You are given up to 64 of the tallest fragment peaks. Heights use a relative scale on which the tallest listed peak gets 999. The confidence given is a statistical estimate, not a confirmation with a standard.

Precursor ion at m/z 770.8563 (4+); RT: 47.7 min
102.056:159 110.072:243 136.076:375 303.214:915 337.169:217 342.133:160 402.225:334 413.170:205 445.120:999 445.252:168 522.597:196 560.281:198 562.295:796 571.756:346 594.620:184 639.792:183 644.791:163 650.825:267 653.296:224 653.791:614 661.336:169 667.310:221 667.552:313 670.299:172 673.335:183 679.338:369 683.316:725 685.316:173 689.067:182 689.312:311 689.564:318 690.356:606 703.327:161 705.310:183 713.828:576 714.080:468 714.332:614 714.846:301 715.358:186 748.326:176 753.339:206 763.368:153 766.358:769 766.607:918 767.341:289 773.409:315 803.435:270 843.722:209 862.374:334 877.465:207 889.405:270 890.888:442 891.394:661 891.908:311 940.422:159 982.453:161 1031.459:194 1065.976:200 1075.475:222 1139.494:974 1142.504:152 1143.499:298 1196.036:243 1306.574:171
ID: LDVSHSDTEESVTDHAGPPSSELQGSDKR, probability 90%
Chemical formula: C125H198N38O53; Precursor error: -0.2 ppm; Matched intensity: 58%; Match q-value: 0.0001; Protein: Ankyrin 3 (Ank3, A0ABK0M8U1); Taxon: Rattus norvegicus; Neutral mass: 3079.396 Da
Matched peaks: 303.21 (y2); 562.30 (y5); 690.36 (y6); 803.44 (y7); 402.23 (y7^2); 650.83 (y12^2); 679.34 (y13^2); 522.60 (y15^3); 594.62 (y17^3); 843.72 (y24^3); 889.41 (y25^3); 689.07 (y26^4); 713.83 (y27^4); 862.37 (b16^2); 890.89 (b17^2); 1031.46 (b20^2); 1139.49 (b22^2); 1196.04 (b23^2); 673.34 (y6-NH3); 337.17 (y6-NH3^2); 1065.98 (b21-H2O^2); 766.36 (precursor-H2O^4); 766.61 (precursor-NH3^4); 102.06 (E immonium); 110.07 (H immonium); 689.31 (y26^4 M+1); 689.56 (y26^4 M+2); 714.08 (y27^4 M+1); 714.33 (y27^4 M+2); 891.39 (b17^2 M+1)

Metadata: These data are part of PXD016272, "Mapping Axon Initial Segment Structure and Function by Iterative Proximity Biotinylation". The sample material stems from Rattus norvegicus. Experimental condition: strain: Sprague-Dawley; material: primary hippocampal neurons; extract: streptavidin pull-down of biotinylated proteins. Peptides were generated by digestion with trypsin. Which fragmentation method? HCD.